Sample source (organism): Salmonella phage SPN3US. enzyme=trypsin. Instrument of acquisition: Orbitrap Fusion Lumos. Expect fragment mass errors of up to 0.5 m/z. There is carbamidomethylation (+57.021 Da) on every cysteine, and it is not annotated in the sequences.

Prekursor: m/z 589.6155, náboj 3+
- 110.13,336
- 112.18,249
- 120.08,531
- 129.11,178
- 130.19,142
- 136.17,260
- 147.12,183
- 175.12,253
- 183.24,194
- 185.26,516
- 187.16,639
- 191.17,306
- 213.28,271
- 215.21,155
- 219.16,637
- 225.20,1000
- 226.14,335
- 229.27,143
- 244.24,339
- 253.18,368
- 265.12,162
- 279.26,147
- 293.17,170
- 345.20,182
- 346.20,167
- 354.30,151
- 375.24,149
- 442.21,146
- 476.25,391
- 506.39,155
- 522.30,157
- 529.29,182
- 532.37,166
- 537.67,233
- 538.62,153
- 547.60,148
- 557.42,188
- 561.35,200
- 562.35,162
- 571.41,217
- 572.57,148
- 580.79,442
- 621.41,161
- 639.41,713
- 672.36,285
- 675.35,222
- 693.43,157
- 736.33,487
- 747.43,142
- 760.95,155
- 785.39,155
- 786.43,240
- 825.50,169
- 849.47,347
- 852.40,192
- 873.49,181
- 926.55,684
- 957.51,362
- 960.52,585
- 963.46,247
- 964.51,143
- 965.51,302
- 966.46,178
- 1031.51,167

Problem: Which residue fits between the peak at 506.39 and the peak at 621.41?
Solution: The step is 115.02; aspartate (D) has residue mass 115.03 and matches it.

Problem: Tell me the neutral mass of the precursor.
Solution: Applying (m/z − 1.00728) × 3 yields 1765.825 Da.

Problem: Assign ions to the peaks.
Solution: y(6) = 736.33, y(7) = 849.47, Y immonium = 136.17, y(1) = 175.12, y(9)^2 = 537.67, b(6)-H2O = 675.35, b(2) = 293.17, b(9) = 1031.51, a(2) = 265.12, y(5) = 621.41, b(6) = 693.43, y(4) = 506.39, y(3)-H2O = 375.24

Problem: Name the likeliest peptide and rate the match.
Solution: YETIDAPQIDDLM(+15.99)AR 99%

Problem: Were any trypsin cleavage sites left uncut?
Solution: Zero missed sites.